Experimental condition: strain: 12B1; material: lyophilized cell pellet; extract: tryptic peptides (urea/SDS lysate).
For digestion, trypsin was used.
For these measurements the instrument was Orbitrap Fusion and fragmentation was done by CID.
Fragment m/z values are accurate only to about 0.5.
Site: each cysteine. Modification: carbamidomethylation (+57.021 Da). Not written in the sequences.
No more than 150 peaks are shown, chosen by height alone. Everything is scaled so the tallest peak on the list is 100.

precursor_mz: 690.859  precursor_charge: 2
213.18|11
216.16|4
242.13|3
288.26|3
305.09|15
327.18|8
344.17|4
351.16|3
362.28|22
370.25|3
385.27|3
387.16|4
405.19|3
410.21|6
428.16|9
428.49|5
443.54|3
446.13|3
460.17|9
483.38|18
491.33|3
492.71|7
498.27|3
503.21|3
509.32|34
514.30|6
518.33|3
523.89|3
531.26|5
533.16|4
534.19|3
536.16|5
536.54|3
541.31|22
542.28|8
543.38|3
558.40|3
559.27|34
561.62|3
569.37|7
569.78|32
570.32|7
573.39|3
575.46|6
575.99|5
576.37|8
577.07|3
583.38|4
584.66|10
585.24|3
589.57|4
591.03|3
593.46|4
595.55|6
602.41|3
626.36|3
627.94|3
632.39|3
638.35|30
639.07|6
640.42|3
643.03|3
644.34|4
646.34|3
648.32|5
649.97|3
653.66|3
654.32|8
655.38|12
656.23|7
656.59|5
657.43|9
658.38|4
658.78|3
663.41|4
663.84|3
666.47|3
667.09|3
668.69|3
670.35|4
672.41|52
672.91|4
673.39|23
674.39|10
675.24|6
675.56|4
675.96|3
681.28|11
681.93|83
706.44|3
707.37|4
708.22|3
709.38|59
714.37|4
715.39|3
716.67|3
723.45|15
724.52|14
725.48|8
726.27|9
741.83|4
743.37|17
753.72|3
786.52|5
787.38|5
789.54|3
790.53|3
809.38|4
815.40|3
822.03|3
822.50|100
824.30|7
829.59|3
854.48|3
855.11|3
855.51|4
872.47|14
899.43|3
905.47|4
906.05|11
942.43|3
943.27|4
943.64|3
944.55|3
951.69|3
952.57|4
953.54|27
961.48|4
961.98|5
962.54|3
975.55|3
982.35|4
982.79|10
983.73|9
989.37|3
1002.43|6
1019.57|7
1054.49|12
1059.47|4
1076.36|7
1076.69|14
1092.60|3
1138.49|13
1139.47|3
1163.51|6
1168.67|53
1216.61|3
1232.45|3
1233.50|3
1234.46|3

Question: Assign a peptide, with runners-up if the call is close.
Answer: LVNTMLAEFGSAK (0.99)

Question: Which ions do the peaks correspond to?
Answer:
| m/z | ion |
|---|---|
| 822.50 | y8 |
| 681.93 | prec-H2O++ |
| 709.38 | y7 |
| 1168.67 | y11 |
| 672.41 | b6 |
| 559.27 | b5 |
| 509.32 | y5 |
| 638.35 | y6 |
| 953.54 | y9 |
| 541.31 | b5-H2O |
| 362.28 | y4 |
| 743.37 | b7 |
| 305.09 | y3 |
| 1076.69 | b10 |
| 872.47 | b8 |
| 1054.49 | y10 |
| 655.38 | b6-NH3 |
| 213.18 | b2 |
| 428.16 | b4 |
| 654.32 | b6-H2O |
| 327.18 | b3 |
| 1019.57 | b9 |
| 1163.51 | b11 |
| 855.51 | b8-NH3 |
| 491.33 | y5-H2O |
| 854.48 | b8-H2O |
| 1216.61 | b12-H2O |

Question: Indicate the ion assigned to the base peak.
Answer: The ion y8 accounts for m/z 822.50: the last 8 residues (LAEFGSAK), charge 1+.

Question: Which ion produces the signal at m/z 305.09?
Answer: The peak at m/z 305.09 comes from y3, that is, the last 3 residues (SAK), charge 1+.

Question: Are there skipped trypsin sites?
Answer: No site was missed.

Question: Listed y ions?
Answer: y3, y4, y5, y6, y7, y8, y9, y10 and y11.